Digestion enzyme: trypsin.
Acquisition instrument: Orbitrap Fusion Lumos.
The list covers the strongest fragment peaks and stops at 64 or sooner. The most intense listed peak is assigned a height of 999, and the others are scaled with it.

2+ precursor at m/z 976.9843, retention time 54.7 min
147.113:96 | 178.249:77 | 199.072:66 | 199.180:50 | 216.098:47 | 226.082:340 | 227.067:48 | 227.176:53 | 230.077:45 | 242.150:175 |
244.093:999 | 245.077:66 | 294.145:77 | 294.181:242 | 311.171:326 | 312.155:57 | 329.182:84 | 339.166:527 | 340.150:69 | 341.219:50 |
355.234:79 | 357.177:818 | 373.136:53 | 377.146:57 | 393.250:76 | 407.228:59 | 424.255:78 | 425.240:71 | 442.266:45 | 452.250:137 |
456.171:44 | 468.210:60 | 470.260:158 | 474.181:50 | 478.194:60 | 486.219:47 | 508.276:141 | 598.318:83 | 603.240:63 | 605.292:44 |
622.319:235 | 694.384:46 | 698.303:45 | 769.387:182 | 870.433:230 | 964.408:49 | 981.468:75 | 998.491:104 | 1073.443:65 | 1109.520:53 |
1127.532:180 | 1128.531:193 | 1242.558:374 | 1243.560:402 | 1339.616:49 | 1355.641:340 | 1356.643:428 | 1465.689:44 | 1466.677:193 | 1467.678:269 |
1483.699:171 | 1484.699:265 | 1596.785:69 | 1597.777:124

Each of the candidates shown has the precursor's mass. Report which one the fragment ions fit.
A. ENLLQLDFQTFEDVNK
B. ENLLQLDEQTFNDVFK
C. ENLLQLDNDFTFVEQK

B, i.e. ENLLQLDEQTFNDVFK. How many b and y ions does each candidate match? 10 for A, 17 for B and 10 for C.

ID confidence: very high
Explained peaks: y1 = 147.113, y2 = 294.181, y3 = 393.250, y4 = 508.276, y5 = 622.319, y6 = 769.387, y7 = 870.433, y8 = 998.491, y9 = 1127.532, y10 = 1242.558, y11 = 1355.641, y12 = 1483.699, y13 = 1596.785, b2 = 244.093, b3 = 357.177, b4 = 470.260, b5 = 598.318, y5-NH3 = 605.292, y8-NH3 = 981.468, y9-H2O = 1109.520, y12-H2O = 1465.689, y12-NH3 = 1466.677, b2-H2O = 226.082, b2-NH3 = 227.067, b3-H2O = 339.166, b3-NH3 = 340.150, b4-H2O = 452.250, a2 = 216.098, a3 = 329.182, a4 = 442.266, int. LL-CO = 199.180, int. LL = 227.176, int. ND = 230.077, int. LQ = 242.150, int. DE = 245.077, int. NLL = 341.219, int. LLQ = 355.234, int. DEQ = 373.136, int. FND = 377.146, int. DEQT = 474.181, int. TFND = 478.194, int. QLDE = 486.219, y9 isotope = 1128.531, y10 isotope = 1243.560, y11 isotope = 1356.643, y12-NH3 isotope = 1467.678, y12 isotope = 1484.699, y13 isotope = 1597.777